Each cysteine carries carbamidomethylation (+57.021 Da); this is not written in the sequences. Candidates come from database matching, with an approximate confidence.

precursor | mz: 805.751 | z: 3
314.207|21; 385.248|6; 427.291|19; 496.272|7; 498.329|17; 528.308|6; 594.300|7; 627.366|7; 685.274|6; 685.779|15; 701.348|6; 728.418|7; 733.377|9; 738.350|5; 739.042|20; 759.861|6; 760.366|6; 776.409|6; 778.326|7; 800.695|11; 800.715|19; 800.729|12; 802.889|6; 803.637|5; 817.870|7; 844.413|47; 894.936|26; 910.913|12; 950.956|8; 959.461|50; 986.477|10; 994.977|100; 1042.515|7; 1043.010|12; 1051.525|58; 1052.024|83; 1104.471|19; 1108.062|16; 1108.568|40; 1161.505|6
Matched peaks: b_3 = 314.207, b_4 = 427.291, b_5 = 498.329, b_6 = 627.366, y_18^3 = 701.348, b_7 = 728.418, y_19^3 = 739.042, y_6 = 776.409, y_14^2 = 844.413, y_15^2 = 894.936, y_16-NH3^2 = 950.956, y_16^2 = 959.461, y_17-NH3^2 = 986.477, y_17^2 = 994.977, y_18-H2O^2 = 1042.515, y_18-NH3^2 = 1043.010, y_18^2 = 1051.525, y_18^2 iso1 = 1052.024, y_19^2 = 1108.062, y_19^2 iso1 = 1108.568
Interpretation: SLILAETPWLNDAQSEDEKKK
Reliability: very likely
Molecular formula: C106H171N27O37 | Calculated monoisotopic mass: 2414.2329 Da | Matched intensity: 76% | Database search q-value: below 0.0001 | Observed mass: 2414.231 Da

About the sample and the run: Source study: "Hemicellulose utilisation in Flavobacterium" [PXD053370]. Derived from Flavobacterium sp. F52. Sample details: strain: DSM2064 (UW101); material: whole cells; medium: minimal A medium with xyloglucan. Proteins were cut into peptides with trypsin. The peptides were measured on Orbitrap Fusion.